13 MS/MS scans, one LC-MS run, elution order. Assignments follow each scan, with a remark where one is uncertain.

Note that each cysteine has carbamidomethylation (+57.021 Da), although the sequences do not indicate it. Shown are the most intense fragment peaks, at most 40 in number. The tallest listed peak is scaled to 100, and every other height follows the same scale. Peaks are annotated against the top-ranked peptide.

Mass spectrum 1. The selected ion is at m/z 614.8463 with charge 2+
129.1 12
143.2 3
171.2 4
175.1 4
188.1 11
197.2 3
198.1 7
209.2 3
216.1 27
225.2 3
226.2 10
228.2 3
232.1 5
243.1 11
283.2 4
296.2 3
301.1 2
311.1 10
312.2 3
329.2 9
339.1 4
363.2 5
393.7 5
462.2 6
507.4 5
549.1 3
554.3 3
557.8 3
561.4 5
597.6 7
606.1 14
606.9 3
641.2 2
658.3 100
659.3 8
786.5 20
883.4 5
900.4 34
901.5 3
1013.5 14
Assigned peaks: y1 = 175.1, y2 = 232.1, y3 = 363.2, y4 = 462.2, y5 = 561.4, y6 = 658.3, y7 = 786.5, y7²⁺ = 393.7, y8 = 900.4, y9 = 1013.5, y9²⁺ = 507.4, y10²⁺ = 557.8, b2 = 216.1, b3 = 329.2, y6-NH3 = 641.2, y8-NH3 = 883.4, b2-H2O = 198.1, b3-H2O = 311.1, b5-NH3 = 554.3, a2 = 188.1, a3 = 301.1, precursor-H2O²⁺ = 606.1, y6 M+1 = 659.3, y8 M+1 = 901.5
Proposed sequence: NTLNKPVVMGR
Reliability: high, 99%
Chemical formula: C52H93N17O15S | Theoretical neutral mass: 1227.6758 Da

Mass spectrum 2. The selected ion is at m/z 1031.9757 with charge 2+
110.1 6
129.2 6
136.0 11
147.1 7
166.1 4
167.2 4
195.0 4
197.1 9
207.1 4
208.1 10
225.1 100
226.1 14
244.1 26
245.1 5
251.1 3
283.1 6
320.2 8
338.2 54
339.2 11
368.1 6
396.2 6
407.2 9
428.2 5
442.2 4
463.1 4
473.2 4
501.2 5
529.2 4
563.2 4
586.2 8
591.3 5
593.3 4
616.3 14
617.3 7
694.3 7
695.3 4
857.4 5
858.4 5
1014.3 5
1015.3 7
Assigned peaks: y1 = 147.1, y2 = 244.1, y3 = 407.2, y5 = 593.3, y6 = 694.3, y7 = 857.4, b2 = 225.1, b3 = 338.2, b4 = 501.2, b5 = 616.3, y1-H2O = 129.2, b2-H2O = 207.1, b2-NH3 = 208.1, b3-H2O = 320.2, a2 = 197.1, a4 = 473.2, imm. H = 110.1, imm. Y = 136.0, b5 M+1 = 617.3
Proposed sequence: SHLYDPTTQYYTGEYPK
Reliability: high, 99%
Chemical formula: C95H131N21O31 | Theoretical neutral mass: 2061.9320 Da

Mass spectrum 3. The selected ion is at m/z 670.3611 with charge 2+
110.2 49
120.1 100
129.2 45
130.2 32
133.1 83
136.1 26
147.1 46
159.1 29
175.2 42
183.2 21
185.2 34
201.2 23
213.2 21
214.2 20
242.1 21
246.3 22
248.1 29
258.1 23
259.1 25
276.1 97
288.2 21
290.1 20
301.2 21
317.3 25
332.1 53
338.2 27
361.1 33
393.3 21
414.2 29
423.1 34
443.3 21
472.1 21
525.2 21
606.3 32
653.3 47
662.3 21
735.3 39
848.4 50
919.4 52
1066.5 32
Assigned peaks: y1 = 175.2, y2 = 246.3, b2 = 201.2, b3 = 338.2, b2-H2O = 183.2, imm. H = 110.2, imm. W = 159.1
Proposed sequence: AEHWIVLSGTAR
Reliability: low, 50%

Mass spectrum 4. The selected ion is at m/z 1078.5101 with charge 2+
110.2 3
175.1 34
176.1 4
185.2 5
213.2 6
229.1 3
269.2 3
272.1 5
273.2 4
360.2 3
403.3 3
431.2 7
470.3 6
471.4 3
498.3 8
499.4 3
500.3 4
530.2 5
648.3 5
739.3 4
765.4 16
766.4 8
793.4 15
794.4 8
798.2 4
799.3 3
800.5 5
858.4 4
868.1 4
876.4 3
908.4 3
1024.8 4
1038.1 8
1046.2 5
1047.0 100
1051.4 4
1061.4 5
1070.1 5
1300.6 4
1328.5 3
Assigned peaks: y1 = 175.1, y3 = 403.3, y6 = 765.4, y9 = 1051.4, b2 = 213.2, b4 = 498.3, y2-H2O = 272.1, y4-NH3 = 500.3, a2 = 185.2, a4 = 470.3, b4 M+1 = 499.4, y6 M+1 = 766.4
Proposed sequence: VLERPM[Oxidation]DFTGNDTFNLDR
Reliability: fairly high, 90%
Chemical formula: C92H142N26O32S | Theoretical neutral mass: 2155.0004 Da

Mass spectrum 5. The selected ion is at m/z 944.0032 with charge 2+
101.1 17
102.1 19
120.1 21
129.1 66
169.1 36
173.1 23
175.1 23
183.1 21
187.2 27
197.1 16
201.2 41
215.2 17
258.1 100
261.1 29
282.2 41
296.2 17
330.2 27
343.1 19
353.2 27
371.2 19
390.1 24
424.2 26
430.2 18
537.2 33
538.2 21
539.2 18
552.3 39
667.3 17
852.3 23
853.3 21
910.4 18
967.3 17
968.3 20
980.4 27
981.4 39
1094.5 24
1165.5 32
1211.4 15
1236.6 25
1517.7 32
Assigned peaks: y1 = 175.1, y4 = 552.3, y5 = 667.3, y8 = 980.4, b2 = 129.1, b3 = 258.1, b4 = 371.2, b4-H2O = 353.2, a2 = 101.1, a4 = 343.1
Proposed sequence: GAEIPALAALAQNDYTIR
Reliability: fairly high, 90%
Chemical formula: C83H135N23O27 | Theoretical neutral mass: 1885.9898 Da

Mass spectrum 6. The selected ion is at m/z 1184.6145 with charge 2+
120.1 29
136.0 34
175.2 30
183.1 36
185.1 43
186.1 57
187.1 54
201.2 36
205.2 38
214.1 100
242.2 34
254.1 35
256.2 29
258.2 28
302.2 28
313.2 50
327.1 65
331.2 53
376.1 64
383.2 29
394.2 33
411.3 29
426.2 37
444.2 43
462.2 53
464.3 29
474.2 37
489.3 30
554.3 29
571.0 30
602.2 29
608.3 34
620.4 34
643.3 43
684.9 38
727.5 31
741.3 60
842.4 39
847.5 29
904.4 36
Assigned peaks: y2 = 205.2, y5 = 462.2, b2 = 201.2, b5 = 474.2, b6 = 602.2, b16²⁺ = 847.5, b2-H2O = 183.1, b3-H2O = 254.1
Proposed sequence: ISASDQMQLEHAGLLVNVIGSSV
Reliability: fairly high, 90%
Chemical formula: C101H170N28O35S | Theoretical neutral mass: 2367.2104 Da

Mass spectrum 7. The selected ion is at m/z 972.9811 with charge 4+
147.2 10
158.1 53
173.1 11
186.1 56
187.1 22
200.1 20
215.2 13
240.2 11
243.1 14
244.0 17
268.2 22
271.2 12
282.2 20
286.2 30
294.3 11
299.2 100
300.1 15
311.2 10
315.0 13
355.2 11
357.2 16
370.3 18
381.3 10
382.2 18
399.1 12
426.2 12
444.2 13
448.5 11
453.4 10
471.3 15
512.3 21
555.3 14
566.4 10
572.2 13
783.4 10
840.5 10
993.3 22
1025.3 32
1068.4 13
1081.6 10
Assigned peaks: y1 = 147.2, y2 = 294.3, y4 = 512.3, y6 = 783.4, y18²⁺ = 1025.3, b2 = 186.1, b3 = 299.2, b4 = 370.3, b5 = 471.3, b3-NH3 = 282.2, b6-H2O = 566.4, a2 = 158.1, a3 = 271.2
Proposed sequence: NALATLAQDQEASLGDNKPADDLLNLEGLDRDM[Oxidation]AFK
Reliability: fairly high, 90%
Chemical formula: C164H266N46O61S | Theoretical neutral mass: 3887.8847 Da

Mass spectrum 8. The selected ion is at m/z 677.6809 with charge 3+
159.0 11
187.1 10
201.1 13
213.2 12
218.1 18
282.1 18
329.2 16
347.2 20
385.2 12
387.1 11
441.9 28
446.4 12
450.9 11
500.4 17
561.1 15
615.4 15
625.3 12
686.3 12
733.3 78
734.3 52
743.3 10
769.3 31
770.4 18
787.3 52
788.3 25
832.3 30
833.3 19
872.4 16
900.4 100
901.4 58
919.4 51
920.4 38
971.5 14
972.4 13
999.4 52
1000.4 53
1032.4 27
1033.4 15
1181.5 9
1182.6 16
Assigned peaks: y2 = 218.1, y3 = 347.2, y5 = 561.1, y7 = 733.3, y8 = 832.3, y9 = 919.4, y10 = 1032.4, b6 = 686.3, b7 = 787.3, b8 = 900.4, b8²⁺ = 450.9, b9 = 999.4, b9²⁺ = 500.4, y2-NH3 = 201.1, y3-H2O = 329.2, b7-H2O = 769.3, b11-NH3 = 1182.6, a8 = 872.4, b7-H2O M+1 = 770.4, b7 M+1 = 788.3, y8 M+1 = 833.3, b8 M+1 = 901.4, y9 M+1 = 920.4, y10 M+1 = 1033.4
Proposed sequence: DRVEDATLVLSVGDDVEAK
Reliability: high, 99%
Chemical formula: C85H143N23O34 | Theoretical neutral mass: 2030.0168 Da

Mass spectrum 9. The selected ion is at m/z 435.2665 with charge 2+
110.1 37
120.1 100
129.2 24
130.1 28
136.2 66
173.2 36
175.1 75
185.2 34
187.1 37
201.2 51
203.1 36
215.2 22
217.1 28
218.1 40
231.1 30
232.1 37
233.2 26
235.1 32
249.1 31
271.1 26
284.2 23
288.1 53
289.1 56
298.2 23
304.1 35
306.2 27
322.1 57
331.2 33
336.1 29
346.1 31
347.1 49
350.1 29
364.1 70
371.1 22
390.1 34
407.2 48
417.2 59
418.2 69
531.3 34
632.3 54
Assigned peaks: nothing assigned
Proposed sequence: no peptide assigned

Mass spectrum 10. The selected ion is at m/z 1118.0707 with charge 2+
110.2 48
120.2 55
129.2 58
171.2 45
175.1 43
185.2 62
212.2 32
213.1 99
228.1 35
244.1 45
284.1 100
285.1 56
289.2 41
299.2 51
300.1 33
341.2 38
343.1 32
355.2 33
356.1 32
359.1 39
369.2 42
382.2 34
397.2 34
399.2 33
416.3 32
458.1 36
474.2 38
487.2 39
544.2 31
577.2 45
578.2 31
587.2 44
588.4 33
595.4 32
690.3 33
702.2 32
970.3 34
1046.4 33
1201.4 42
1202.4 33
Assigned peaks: y3 = 289.2, y5 = 474.2, y6 = 587.2, y7 = 702.2, y12 = 1201.4, b2 = 213.1, b3 = 284.1, b4 = 397.2, a2 = 185.2, a4 = 369.2, y12 M+1 = 1202.4
Proposed sequence: LVAIGCFCIGTNQVDLNAAAK
Reliability: fairly high, 90%
Chemical formula: C96H159N27O30S2 | Theoretical neutral mass: 2234.1188 Da

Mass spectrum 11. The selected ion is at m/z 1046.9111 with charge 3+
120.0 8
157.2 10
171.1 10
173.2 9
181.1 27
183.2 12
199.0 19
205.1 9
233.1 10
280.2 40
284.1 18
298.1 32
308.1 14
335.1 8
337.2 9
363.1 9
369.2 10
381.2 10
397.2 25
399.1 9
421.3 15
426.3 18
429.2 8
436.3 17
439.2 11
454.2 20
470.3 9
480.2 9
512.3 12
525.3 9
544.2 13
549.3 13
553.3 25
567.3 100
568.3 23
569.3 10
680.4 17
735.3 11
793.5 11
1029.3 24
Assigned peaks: y4 = 470.3, y5 = 567.3, y6 = 680.4, y7 = 793.5, y19²⁺ = 1029.3, b2 = 233.1, y5-H2O = 549.3, b5-H2O = 512.3, a2 = 205.1, y5 M+1 = 568.3
Proposed sequence: TMPTVVGPEGLPSETEIAQSLAHLLPPILK
Reliability: low, 60%

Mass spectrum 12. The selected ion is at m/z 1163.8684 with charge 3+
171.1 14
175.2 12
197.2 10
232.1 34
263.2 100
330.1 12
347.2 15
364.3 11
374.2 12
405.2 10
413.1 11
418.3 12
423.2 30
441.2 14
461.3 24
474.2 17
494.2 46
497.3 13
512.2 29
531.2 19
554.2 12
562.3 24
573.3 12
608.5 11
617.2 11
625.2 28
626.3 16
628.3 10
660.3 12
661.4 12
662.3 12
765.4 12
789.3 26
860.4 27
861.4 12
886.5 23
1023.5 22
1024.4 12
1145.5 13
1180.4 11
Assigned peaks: y1 = 175.2, y2 = 232.1, y3 = 347.2, y4 = 418.3, y5 = 531.2, y6 = 660.3, y7 = 789.3, y8 = 860.4, y9 = 1023.5, y3-NH3 = 330.1, b4-NH3 = 441.2, b6-NH3 = 625.2, b8-NH3 = 886.5, b5-NH3 or y9²⁺ = 512.2, y8 M+1 = 861.4, y9 M+1 = 1024.4
Proposed sequence: QDLTALNFVTIDSASTEDMDDALYAEELADGR
Reliability: fairly high, 90%
Chemical formula: C147H229N37O59S | Theoretical neutral mass: 3488.5777 Da

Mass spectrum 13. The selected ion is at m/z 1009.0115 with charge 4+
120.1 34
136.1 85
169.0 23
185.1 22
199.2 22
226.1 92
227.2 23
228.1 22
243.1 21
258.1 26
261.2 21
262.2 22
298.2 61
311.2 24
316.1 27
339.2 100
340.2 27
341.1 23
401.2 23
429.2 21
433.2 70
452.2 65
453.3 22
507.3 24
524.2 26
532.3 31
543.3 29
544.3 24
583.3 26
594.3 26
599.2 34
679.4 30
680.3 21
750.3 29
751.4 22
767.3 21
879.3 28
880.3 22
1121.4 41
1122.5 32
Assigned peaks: y4 = 433.2, y5 = 532.3, y6 = 679.4, y7 = 750.3, y8 = 879.3, b3 = 316.1, b4 = 429.2, b5 = 543.3, y2-NH3 = 258.1, b2-H2O = 185.1, b3-H2O = 298.2, b20²⁺ or y10 = 1121.4, imm. F = 120.1, imm. Y = 136.1
Proposed sequence: TTLLNPYFGEFGGMYVPQILM[Oxidation]PALNQLEEAFVSAQK
Reliability: low, 55%
Close rivals: TTLLNPYFGEFGGM[Oxidation]YVPQILMPALNQLEEAFVSAQK (very low, 35%)
These differ only in where the modification sits.

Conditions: The origin of the sample is Salmonella phage SPN3US. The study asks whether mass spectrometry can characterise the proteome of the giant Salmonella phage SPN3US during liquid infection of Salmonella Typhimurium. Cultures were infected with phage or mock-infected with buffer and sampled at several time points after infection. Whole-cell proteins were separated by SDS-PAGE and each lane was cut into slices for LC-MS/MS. The sample: material: cells; medium: M9CA medium with glucose. The sample was digested using trypsin. Which instrument? Orbitrap Fusion Lumos. MS2 resolution: low (0.5 m/z tolerance).